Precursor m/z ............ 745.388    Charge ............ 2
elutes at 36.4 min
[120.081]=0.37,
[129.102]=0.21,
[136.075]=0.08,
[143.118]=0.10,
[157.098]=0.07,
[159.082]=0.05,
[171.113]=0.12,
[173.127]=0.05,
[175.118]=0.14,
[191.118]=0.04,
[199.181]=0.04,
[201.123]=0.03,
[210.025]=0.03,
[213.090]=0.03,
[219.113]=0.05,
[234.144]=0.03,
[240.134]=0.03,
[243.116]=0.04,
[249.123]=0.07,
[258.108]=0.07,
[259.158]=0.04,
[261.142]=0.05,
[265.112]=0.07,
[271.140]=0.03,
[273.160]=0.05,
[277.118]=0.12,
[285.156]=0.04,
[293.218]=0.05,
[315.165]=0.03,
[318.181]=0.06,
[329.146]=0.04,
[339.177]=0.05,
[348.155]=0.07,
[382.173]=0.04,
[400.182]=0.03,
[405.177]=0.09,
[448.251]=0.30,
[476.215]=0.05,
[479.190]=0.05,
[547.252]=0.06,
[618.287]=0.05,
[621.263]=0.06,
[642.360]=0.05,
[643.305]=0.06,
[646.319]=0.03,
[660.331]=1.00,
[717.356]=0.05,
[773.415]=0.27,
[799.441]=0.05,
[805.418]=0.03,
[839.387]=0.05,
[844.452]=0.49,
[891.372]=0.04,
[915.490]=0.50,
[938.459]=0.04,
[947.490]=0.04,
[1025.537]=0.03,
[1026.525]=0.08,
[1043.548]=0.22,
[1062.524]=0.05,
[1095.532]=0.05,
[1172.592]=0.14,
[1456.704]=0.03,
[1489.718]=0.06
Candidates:
1. VAFEQAAIPDSVSR, probability 0.99
Chemical formula: C65H104N18O22; Calculated monoisotopic mass: 1488.7573 Da; Explained intensity: 72%; Backbone bonds with an ion: 9 of 13; Protein match: dynamin GTPase (LOC112295838, A0A2K1IX24); Protein positions: 872-885; Measured neutral mass: 1488.761 Da; Order taken from the database: V1-A2, P9-D10, S11-S13
Labelled peaks: 120.081 (Imm-F), 143.118 (a2), 171.113 (b2), 175.118 (y1), 191.118 (internal AF-28), 219.113 (internal AF), 249.123 (internal FE-28), 258.108 (internal EQ), 271.140 (internal QAA), 277.118 (internal FE), 318.181 (b3), 329.146 (internal EQA), 348.155 (internal AFE), 400.182 (internal EQAA), 405.177 (internal FEQ), 448.251 (y4), 476.215 (internal AFEQ), 643.305 (y6-17), 646.319 (b6), 660.331 (y6), 717.356 (b7), 773.415 (y7), 844.452 (y8), 915.490 (y9), 1025.537 (y10-18), 1026.525 (y10-17), 1043.548 (y10), 1172.592 (y11)

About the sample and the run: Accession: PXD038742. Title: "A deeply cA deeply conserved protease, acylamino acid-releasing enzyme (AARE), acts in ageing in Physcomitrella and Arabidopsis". The digestion used trypsin. Instrument of acquisition: Q Exactive.